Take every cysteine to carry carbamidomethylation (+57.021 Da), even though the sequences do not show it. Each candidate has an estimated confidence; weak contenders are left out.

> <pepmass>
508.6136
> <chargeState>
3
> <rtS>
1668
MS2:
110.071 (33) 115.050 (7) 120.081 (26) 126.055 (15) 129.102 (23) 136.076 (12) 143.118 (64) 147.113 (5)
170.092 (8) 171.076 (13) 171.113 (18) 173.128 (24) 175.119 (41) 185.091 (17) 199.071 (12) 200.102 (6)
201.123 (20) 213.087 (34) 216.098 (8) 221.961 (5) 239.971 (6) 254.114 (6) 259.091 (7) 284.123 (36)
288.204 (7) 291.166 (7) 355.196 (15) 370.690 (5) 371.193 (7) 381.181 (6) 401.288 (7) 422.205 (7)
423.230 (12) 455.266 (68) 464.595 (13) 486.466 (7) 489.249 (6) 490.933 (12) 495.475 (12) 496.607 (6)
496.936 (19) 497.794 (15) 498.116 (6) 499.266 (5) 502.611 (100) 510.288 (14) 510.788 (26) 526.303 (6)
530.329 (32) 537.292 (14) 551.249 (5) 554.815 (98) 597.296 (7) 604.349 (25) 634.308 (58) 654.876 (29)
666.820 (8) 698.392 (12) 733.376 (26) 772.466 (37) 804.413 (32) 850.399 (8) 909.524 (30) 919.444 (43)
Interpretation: QSTVAQHK(gg)ELLR (99%)
PTMs: a diglycine remnant of ubiquitin on K8 | Precursor mass error: -1.7 ppm | Share of listed intensity explained: 53% | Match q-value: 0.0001 | Protein: G2/M phase-specific E3 ubiquitin-protein ligase (G2e3, Q5RJY2) | Protein's organism: Mus musculus | Stretches of unproven order: A5-Q6
Fragment ions: 110.071 is imm H | 143.118 is internal VA-CO | 171.113 is internal VA | 173.128 is internal TV-CO | 175.119 is y1+ | 199.071 is b2-NH3+ | 200.102 is internal AQ | 201.123 is internal TV | 216.098 is b2+ | 288.204 is y2+ | 401.288 is y3+ | 455.266 is y6++ | 502.611 is prec-H2O+++ | 510.288 is y7-H2O++ | 530.329 is y4+ | 554.815 is y8++ | 597.296 is b6-H2O+ | 604.349 is y9++ | 654.876 is y10++ | 698.392 is y11++ | 772.466 is y5+ | 909.524 is y6+

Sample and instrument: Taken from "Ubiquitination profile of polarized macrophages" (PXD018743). The sample is from Mus musculus. The proteins underwent trypsin digestion. The peptide ions were fragmented by HCD; the mass spectrometer was Q Exactive.